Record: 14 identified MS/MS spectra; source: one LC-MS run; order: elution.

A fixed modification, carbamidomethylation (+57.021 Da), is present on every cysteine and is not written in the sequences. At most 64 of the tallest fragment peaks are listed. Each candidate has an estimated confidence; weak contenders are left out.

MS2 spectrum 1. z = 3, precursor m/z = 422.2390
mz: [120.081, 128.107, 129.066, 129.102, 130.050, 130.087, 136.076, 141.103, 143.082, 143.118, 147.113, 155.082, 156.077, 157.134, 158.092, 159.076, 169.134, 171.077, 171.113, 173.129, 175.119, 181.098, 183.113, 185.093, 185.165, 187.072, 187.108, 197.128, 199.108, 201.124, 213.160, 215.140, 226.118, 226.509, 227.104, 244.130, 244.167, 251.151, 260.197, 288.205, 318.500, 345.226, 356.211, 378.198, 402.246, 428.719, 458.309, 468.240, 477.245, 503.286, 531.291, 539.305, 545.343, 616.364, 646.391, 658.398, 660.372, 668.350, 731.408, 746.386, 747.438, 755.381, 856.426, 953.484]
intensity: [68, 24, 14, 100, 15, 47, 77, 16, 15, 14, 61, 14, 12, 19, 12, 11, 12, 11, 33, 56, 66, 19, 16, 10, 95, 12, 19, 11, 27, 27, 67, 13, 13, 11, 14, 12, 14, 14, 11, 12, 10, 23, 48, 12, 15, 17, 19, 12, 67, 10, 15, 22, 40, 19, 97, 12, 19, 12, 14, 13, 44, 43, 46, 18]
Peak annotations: 175.119 [y1] | 402.246 [y3] | 539.305 [y4] | 668.350 [y5] | 755.381 [y6] | 378.198 [y6²⁺] | 856.426 [y7] | 428.719 [y7²⁺] | 953.484 [y8] | 477.245 [y8²⁺] | 318.500 [y8³⁺] | 213.160 [b2] | 158.092 [y1-NH3] | 468.240 [y8-H2O²⁺] | 185.165 [a2]
Proposed peptide: VLVPTSEHINR, 0.99

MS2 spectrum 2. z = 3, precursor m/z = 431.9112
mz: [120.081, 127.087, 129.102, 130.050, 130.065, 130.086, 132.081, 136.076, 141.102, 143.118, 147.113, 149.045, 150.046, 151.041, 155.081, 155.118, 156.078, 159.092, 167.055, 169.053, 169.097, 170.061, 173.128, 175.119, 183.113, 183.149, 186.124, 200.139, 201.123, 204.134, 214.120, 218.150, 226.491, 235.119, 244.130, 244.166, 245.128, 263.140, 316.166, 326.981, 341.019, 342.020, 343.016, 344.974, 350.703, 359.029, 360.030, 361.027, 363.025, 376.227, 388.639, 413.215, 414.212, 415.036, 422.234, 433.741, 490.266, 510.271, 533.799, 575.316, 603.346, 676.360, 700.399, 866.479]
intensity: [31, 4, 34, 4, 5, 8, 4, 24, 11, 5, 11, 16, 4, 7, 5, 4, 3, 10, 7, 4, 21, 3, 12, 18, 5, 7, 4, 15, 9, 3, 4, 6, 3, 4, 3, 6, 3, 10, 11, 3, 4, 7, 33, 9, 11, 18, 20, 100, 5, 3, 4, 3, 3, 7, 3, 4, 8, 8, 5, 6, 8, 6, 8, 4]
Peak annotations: 147.113 [y1] | 413.215 [y3] | 510.271 [y4] | 376.227 [y6²⁺] | 866.479 [y7] | 433.741 [y7²⁺] | 214.120 [b2] | 129.102 [y1-H2O] | 130.086 [y1-NH3] | 186.124 [a2]
Proposed peptide: NVTLDIKPHEK, 0.90

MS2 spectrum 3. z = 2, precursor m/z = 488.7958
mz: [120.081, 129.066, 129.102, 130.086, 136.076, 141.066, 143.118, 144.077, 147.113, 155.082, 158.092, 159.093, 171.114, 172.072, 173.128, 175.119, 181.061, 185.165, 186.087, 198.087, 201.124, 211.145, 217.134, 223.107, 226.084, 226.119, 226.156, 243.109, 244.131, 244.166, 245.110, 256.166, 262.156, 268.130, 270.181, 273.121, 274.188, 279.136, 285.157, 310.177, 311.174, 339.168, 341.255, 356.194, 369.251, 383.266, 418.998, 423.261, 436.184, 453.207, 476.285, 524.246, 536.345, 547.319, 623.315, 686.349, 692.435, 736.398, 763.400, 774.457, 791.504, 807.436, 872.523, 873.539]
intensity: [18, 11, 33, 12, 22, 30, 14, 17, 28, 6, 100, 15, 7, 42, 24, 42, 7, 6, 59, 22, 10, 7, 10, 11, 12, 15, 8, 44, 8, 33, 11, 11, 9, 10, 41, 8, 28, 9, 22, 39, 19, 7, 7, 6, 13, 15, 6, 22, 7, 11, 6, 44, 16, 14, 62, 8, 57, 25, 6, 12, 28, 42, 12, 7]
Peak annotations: 147.113 [y1] | 310.177 [y2] | 423.261 [y3] | 536.345 [y4] | 692.435 [y6] | 791.504 [y7] | 186.087 [b2] | 285.157 [b3] | 129.102 [y1-H2O] | 130.086 [y1-NH3] | 268.130 [b3-NH3] | 158.092 [a2] | 256.166 [internal-VGV] | 270.181 [internal-GVI] | 369.251 [internal-VGVI] | 383.266 [internal-GVII] | 136.076 [imm Y]
Proposed peptide: NAVGVIIYK, 0.99

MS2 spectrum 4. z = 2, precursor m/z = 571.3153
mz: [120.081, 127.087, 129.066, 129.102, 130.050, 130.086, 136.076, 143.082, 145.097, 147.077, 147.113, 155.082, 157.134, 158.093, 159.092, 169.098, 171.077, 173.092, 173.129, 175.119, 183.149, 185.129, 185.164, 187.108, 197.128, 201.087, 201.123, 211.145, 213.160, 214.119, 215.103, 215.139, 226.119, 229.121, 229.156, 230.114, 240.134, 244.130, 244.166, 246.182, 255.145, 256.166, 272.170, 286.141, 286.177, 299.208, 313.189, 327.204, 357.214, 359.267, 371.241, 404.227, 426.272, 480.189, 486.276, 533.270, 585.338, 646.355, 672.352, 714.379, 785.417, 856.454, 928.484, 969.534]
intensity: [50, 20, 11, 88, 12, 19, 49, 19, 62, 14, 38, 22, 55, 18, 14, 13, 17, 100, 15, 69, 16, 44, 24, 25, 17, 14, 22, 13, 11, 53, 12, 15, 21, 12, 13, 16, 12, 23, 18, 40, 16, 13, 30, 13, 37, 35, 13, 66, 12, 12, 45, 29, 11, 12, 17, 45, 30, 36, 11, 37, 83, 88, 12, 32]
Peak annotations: 175.119 [y1] | 272.170 [y2] | 371.241 [y3] | 585.338 [y5] | 714.379 [y6] | 785.417 [y7] | 856.454 [y8] | 969.534 [y9] | 173.092 [b2] | 286.177 [b3] | 357.214 [b4] | 158.093 [y1-NH3] | 255.145 [y2-NH3] | 155.082 [b2-H2O] | 145.097 [a2] | 256.166 [internal-ALA] | 327.204 [internal-ALAA]
Proposed peptide: TALAAEVDVPR, 0.99

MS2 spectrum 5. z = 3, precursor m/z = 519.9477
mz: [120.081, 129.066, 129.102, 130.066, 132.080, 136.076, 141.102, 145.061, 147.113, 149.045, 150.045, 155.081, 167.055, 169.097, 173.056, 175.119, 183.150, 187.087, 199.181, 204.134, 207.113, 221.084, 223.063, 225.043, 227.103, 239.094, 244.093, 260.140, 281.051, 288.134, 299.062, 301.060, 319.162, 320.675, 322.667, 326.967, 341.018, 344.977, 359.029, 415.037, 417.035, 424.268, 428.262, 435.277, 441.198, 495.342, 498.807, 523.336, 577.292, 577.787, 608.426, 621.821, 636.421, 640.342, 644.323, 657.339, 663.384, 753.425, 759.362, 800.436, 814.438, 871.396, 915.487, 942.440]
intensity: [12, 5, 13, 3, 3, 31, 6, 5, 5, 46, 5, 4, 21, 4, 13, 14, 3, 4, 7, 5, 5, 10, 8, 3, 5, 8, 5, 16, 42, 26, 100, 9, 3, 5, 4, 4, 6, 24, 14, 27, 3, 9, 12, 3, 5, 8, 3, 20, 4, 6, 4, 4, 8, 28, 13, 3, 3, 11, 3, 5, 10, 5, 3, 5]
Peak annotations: 147.113 [y1] | 204.134 [y2] | 319.162 [y3] | 644.323 [y6] | 322.667 [y6²⁺] | 759.362 [y7] | 424.268 [b4] | 523.336 [b5] | 636.421 [b6] | 129.102 [y1-H2O] | 495.342 [a5] | 608.426 [a6] | 136.076 [imm Y]
Proposed peptide: RGPLVIYDPEVDGK, 0.90

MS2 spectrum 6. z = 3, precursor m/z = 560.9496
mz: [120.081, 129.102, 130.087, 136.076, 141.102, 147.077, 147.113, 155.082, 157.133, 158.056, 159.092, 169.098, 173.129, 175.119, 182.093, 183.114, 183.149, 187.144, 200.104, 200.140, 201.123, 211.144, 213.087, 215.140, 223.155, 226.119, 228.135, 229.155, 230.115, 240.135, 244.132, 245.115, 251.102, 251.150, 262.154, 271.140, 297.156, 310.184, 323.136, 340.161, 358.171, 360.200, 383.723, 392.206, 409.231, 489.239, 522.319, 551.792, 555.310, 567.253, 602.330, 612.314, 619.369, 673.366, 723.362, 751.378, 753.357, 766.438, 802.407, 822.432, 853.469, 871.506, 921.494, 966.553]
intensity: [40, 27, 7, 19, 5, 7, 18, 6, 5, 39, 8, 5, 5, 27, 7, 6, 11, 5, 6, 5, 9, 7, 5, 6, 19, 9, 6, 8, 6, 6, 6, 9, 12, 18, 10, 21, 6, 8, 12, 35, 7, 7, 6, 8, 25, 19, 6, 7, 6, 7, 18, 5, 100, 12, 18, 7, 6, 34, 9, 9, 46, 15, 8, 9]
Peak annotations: 175.119 [y1] | 360.200 [y3] | 489.239 [y4] | 602.330 [y5] | 673.366 [y6] | 802.407 [y7] | 567.253 [b5] | 751.378 [b7] | 297.156 [b3-H2O]
Proposed peptide: TNVHDLAQEAIENAR, 0.90

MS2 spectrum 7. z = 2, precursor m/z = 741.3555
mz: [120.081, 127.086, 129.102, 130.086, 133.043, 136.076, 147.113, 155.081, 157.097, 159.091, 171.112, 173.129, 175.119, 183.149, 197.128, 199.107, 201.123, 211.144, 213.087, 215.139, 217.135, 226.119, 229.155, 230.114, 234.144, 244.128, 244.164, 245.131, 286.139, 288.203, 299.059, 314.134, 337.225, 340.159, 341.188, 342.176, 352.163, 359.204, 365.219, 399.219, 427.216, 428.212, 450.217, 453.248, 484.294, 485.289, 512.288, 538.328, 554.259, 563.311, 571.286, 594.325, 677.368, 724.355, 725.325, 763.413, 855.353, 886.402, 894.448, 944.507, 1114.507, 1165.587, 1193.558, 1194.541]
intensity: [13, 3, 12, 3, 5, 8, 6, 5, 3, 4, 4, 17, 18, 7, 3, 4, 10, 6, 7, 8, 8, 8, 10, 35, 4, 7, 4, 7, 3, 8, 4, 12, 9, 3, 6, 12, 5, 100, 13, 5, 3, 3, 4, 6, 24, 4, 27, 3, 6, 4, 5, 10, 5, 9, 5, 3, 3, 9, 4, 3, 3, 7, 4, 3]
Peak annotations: 147.113 [y1] | 234.144 [y2] | 450.217 [y4] | 563.311 [y5] | 763.413 [y7] | 894.448 [y8] | 201.123 [b2] | 129.102 [y1-H2O] | 130.086 [y1-NH3] | 173.129 [a2]
Proposed peptide: SLEEEMTVLSESK, 0.90

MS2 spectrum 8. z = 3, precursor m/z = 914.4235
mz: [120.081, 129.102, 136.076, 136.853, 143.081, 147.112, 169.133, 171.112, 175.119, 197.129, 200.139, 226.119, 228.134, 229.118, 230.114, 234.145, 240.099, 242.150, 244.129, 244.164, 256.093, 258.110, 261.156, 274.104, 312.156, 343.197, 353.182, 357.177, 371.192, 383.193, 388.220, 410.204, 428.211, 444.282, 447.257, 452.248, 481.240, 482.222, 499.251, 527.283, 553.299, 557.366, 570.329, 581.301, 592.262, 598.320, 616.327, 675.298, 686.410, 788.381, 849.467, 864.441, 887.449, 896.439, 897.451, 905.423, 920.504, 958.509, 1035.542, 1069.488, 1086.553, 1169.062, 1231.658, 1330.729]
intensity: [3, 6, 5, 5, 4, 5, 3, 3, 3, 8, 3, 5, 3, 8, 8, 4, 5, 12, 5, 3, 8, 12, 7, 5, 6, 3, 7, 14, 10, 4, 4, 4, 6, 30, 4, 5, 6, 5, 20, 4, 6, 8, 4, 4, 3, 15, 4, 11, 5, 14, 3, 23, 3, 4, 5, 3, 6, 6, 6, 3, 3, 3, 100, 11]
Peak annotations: 147.112 [y1] | 261.156 [y2] | 447.257 [y4] | 864.441 [y16²⁺] | 1169.062 [y21²⁺] | 274.104 [b3] | 129.102 [y1-H2O] | 244.129 [y2-NH3] | 343.197 [y3-NH3] | 256.093 [b3-H2O] | 120.081 [imm F]
Proposed peptide: DTGMTDM[Oxidation]FVPCGGRPESIDLVSVNK, 0.85; DTGM[Oxidation]TDMFVPCGGRPESIDLVSVNK, 0.05
The fragments leave the site open.
Likely also present: AAVEQVPVDAYELPLSK, charge 2, m/z 914.99; its peaks: 143.081 [b2] | 234.145 [y2] | 242.150 [b3] | 371.192 [b4] | 444.282 [y4] | 499.251 [b5] | 557.366 [y5] | 598.320 [b6] | 686.410 [y6] | 849.467 [y7] | 920.504 [y8] | 1035.542 [y9] | 1231.658 [y11] | 1330.729 [y12]

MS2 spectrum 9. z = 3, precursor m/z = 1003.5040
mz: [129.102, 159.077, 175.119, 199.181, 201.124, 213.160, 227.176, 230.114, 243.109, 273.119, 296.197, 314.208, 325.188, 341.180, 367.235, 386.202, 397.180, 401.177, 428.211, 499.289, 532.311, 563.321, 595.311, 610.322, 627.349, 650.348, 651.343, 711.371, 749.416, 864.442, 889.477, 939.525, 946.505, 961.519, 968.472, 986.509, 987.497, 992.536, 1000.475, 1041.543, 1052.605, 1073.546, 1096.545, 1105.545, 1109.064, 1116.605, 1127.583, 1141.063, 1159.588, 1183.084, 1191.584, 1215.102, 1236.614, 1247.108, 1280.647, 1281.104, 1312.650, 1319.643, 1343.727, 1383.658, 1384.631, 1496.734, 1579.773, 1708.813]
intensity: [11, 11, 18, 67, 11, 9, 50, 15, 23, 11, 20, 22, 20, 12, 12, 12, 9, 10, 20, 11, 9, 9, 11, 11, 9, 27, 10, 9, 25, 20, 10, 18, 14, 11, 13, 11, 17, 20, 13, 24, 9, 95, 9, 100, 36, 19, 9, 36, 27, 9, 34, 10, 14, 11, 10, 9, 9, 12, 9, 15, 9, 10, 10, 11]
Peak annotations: 175.119 [y1] | 1236.614 [y11] | 1383.658 [y12] | 1496.734 [y13] | 1000.475 [y17²⁺] | 1105.545 [y19²⁺] | 1141.063 [y20²⁺] | 1191.584 [y21²⁺] | 1312.650 [y23²⁺] | 227.176 [b2] | 314.208 [b3] | 499.289 [b5] | 627.349 [b6] | 1319.643 [y12-CH4SO] | 1579.773 [y14-CH4SO] | 1708.813 [y15-CH4SO] | 968.472 [y17-CH4SO²⁺] | 1073.546 [y19-CH4SO²⁺] | 1096.545 [y19-H2O²⁺] | 1109.064 [y20-CH4SO²⁺] | 1159.588 [y21-CH4SO²⁺] | 1183.084 [y21-NH3²⁺] | 1247.108 [y22-NH3²⁺] | 1280.647 [y23-CH4SO²⁺] | 296.197 [b3-H2O] | 367.235 [b4-H2O] | 610.322 [b6-NH3] | 711.371 [b7-NH3] | 992.536 [b10-NH3] | 199.181 [a2] | 159.077 [internal-SA] | 201.124 [internal-LS] | 230.114 [internal-QT] | 243.109 [internal-NQ] | 273.119 [internal-SAN] | 325.188 [internal-PLN] | 386.202 [internal-LSAN] | 401.177 [internal-SANQ]
Proposed peptide: ILSANQTAPLNIEM[Oxidation]LM[Oxidation]DDKDVSTSLTR, 0.90

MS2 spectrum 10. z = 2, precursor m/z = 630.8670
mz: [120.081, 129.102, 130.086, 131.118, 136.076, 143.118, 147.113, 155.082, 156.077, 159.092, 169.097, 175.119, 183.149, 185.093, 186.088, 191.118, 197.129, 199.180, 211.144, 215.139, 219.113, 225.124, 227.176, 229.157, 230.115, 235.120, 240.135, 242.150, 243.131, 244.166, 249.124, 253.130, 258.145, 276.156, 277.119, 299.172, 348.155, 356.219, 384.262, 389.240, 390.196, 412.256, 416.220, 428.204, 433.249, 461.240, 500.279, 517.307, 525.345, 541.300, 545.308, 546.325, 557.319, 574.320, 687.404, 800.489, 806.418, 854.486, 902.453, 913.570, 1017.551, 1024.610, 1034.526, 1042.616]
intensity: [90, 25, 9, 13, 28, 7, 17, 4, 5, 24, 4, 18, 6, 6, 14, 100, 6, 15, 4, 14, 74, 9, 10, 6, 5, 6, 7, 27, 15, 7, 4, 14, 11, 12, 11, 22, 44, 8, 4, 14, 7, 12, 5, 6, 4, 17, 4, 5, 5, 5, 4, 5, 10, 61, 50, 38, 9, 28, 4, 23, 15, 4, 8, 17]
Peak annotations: 147.113 [y1] | 276.156 [y2] | 389.240 [y3] | 800.489 [y7] | 913.570 [y8] | 1042.616 [y9] | 219.113 [b2] | 348.155 [b3] | 461.240 [b4] | 574.320 [b5] | 687.404 [b6] | 129.102 [y1-H2O] | 130.086 [y1-NH3] | 258.145 [y2-H2O] | 1024.610 [y9-H2O] | 191.118 [a2] | 546.325 [a5] | 186.088 [internal-GQ] | 199.180 [internal-LL-CO] | 227.176 [internal-LL] | 242.150 [internal-QI] | 249.124 [internal-FE-CO] | 277.119 [internal-FE] | 299.172 [internal-IGQ] | 356.219 [internal-ELL] | 412.256 [internal-LIGQ] | 120.081 [imm F]
Proposed peptide: AFELLIGQIEK, 0.99

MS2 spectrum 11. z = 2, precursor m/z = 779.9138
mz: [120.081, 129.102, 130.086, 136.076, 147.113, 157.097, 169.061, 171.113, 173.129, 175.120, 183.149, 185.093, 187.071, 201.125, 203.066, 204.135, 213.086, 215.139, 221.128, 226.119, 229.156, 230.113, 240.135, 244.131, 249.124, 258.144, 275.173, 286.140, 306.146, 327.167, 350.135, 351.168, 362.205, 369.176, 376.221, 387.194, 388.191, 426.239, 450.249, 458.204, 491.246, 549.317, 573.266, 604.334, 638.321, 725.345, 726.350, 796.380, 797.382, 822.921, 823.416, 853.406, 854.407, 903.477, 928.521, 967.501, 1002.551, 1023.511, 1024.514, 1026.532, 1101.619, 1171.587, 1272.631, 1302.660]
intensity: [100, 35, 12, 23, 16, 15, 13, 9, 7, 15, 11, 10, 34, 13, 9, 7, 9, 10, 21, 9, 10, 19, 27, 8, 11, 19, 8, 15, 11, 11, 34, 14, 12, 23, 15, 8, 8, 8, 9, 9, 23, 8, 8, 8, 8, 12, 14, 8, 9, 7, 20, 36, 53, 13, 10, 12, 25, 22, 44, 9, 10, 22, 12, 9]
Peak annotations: 147.113 [y1] | 204.135 [y2] | 362.205 [y4] | 491.246 [y5] | 604.334 [y6] | 903.477 [y9] | 1002.551 [y10] | 1101.619 [y11] | 458.204 [b4] | 129.102 [y1-H2O] | 130.086 [y1-NH3]
Proposed peptide: MPTQVVDALIEGTGK, 0.90
Likely also present: EGVTFGIGASFDTQK, charge 2, m/z 778.89; its peaks: 187.071 [b2] | 275.173 [y2] | 286.140 [b3] | 376.221 [y3] | 725.345 [y6] | 853.406 [y8] | 1023.511 [y10]

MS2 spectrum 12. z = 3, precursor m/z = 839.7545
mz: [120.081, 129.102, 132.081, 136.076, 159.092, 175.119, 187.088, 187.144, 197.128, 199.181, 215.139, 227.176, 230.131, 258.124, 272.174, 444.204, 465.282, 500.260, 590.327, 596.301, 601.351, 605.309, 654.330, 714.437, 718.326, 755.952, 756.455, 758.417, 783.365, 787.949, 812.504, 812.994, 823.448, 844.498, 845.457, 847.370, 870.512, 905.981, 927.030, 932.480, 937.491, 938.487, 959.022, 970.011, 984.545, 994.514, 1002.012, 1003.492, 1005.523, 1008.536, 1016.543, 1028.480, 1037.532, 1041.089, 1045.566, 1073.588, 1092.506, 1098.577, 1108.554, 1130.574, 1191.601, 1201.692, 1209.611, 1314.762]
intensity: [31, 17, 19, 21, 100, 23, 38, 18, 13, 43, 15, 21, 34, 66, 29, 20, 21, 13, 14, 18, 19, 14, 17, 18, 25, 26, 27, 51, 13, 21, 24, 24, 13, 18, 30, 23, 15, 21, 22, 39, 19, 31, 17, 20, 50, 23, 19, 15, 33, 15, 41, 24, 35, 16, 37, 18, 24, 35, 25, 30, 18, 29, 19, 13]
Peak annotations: 175.119 [y1] | 272.174 [y2] | 500.260 [y4] | 718.326 [y6] | 847.370 [y7] | 1002.012 [y18²⁺] | 1037.532 [y19²⁺] | 1130.574 [y20²⁺] | 258.124 [b2] | 444.204 [b3] | 1003.492 [b8] | 654.330 [y6-CH4SO] | 1028.480 [y10-CH4SO] | 970.011 [y18-CH4SO²⁺] | 1098.577 [y20-CH4SO²⁺] | 230.131 [a2] | 120.081 [imm F] | 159.092 [imm W]
Proposed peptide: AWWAQGFRPVLLSSAEAM[Oxidation]NNPR, 0.90

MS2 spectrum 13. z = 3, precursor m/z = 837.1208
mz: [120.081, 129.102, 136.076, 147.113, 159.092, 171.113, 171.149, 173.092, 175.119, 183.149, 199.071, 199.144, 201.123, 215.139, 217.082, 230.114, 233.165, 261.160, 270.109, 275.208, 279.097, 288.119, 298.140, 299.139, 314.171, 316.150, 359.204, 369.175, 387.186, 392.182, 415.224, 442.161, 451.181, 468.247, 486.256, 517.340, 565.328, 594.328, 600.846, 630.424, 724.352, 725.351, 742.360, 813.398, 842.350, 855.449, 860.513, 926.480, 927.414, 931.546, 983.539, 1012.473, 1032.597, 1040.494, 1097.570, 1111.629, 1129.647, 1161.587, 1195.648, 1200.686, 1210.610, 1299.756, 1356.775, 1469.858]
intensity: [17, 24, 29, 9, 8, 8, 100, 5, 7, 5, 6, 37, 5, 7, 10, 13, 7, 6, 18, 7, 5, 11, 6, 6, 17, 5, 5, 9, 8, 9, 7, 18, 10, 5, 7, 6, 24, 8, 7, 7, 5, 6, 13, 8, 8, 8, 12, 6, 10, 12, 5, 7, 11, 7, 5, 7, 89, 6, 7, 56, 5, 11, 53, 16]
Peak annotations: 147.113 [y1] | 275.208 [y2] | 517.340 [y4] | 630.424 [y5] | 860.513 [y7] | 931.546 [y8] | 1032.597 [y9] | 1129.647 [y10] | 565.328 [y10²⁺] | 1200.686 [y11] | 600.846 [y11²⁺] | 1299.756 [y12] | 1356.775 [y13] | 1469.858 [y14] | 199.144 [b2] | 314.171 [b3] | 415.224 [b4] | 486.256 [b5] | 927.414 [b8] | 1040.494 [b9] | 1210.610 [b11] | 129.102 [y1-H2O] | 1111.629 [y10-H2O] | 468.247 [b5-H2O] | 171.149 [a2] | 171.113 [internal-LG] | 173.092 [internal-TA] | 199.071 [internal-DT-H2O] | 217.082 [internal-DT] | 270.109 [internal-DTA-H2O] | 279.097 [internal-YD] | 288.119 [internal-DTA] | 298.140 [internal-VDT-H2O] | 316.150 [internal-VDT] | 387.186 [internal-VDTA] | 392.182 [internal-YDL] | 442.161 [internal-YYD] | 451.181 [internal-DTAY] | 136.076 [imm Y]
Proposed peptide: VVDTAYYDLLGVAPTATELEIKK, 0.99

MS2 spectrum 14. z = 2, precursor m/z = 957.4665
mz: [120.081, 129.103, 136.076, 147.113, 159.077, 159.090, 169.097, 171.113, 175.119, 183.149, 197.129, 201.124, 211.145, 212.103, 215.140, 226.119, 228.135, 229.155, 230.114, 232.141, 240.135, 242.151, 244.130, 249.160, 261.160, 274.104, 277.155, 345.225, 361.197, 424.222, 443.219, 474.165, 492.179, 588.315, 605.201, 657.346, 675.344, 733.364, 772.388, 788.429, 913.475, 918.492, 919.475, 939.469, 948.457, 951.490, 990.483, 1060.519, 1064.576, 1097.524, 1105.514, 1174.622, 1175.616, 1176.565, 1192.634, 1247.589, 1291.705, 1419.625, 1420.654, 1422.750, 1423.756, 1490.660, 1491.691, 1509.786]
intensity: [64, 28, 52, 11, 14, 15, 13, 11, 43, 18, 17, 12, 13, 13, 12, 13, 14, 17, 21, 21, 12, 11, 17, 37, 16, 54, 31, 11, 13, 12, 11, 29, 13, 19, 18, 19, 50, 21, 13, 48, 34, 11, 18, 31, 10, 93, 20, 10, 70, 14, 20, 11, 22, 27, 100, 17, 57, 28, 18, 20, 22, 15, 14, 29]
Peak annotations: 175.119 [y1] | 232.141 [y2] | 345.225 [y3] | 588.315 [y5] | 675.344 [y6] | 788.429 [y7] | 951.490 [y8] | 1064.576 [y9] | 1192.634 [y10] | 1291.705 [y11] | 1422.750 [y12] | 1509.786 [y13] | 159.077 [b2] | 274.104 [b3] | 492.179 [b5] | 1174.622 [y10-H2O] | 1175.616 [y10-NH3] | 474.165 [b5-H2O] | 948.457 [p-H2O²⁺] | 171.113 [internal-IG] | 201.124 [internal-IS] | 228.135 [internal-VQ] | 242.151 [internal-QL] | 249.160 [internal-LY-CO] | 277.155 [internal-LY] | 136.076 [imm Y] | 1423.756 [y12+i]
Proposed peptide: SADMSMVQLYISNEIGR, 0.90

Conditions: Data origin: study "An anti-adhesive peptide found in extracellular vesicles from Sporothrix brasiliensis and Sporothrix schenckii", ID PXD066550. Sample organism: Sporothrix sp. Digestion enzyme: trypsin. Fragmentation by HCD; spectra measured on Orbitrap Exploris 480.